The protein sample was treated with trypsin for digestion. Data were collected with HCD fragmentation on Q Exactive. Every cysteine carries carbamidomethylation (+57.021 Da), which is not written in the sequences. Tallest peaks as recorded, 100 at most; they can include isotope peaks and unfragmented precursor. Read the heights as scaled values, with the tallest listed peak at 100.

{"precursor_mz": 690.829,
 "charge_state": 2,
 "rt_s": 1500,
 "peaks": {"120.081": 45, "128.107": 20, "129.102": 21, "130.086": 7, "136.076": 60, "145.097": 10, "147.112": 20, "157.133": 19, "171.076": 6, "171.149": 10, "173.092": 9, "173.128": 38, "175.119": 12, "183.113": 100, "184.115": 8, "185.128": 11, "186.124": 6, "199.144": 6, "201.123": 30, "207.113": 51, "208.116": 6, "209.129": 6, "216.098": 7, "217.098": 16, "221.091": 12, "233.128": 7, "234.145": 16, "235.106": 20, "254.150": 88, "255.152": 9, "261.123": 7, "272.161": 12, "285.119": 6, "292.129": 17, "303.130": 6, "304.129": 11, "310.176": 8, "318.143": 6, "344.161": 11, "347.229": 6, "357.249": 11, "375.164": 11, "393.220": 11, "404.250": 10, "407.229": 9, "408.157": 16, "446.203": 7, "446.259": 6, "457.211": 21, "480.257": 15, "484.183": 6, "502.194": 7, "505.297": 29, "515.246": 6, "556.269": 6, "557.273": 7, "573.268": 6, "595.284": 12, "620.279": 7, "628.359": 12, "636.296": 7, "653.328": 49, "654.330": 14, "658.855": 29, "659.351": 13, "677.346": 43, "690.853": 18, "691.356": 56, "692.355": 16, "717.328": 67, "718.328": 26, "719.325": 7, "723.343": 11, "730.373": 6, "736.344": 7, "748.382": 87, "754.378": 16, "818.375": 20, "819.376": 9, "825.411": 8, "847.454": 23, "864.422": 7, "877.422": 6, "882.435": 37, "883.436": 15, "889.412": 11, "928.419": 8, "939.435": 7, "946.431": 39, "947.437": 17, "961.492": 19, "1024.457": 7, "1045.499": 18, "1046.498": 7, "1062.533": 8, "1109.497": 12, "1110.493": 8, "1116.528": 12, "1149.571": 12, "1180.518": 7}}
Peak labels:
129.10: y1-18
130.09: y1-17
136.08: Imm-Y
147.11: y1
173.13: a2
183.11: b2-18
184.12: b2-18 M+1
201.12: b2
254.15: b3-18
255.15: b3-18 M+1
272.16: b3
292.13: internal-AYG
310.18: y2
408.16: internal-PYM[Oxidation]
457.21: y3
620.28: y4
653.33: y5-64
654.33: y5-64 M+1
717.33: y5
718.33: y5 M+1
754.38: y6-64
818.38: y6
819.38: y6 M+1
825.41: y7-64
882.44: y8-64
883.44: y8-64 M+1
889.41: y7
928.42: y8-18
946.43: y8
947.44: y8 M+1
1045.50: y9-64
1046.50: y9-64 M+1
1109.50: y9
1110.49: y9 M+1
1116.53: y10-64
Shortlist: {"VTAYGATPYM[Oxidation]YK": 0.99}
Mods: oxidation on M10 | Formula: C64H93N13O19S | Explained intensity: 48% | Cleavages seen: 10 of 11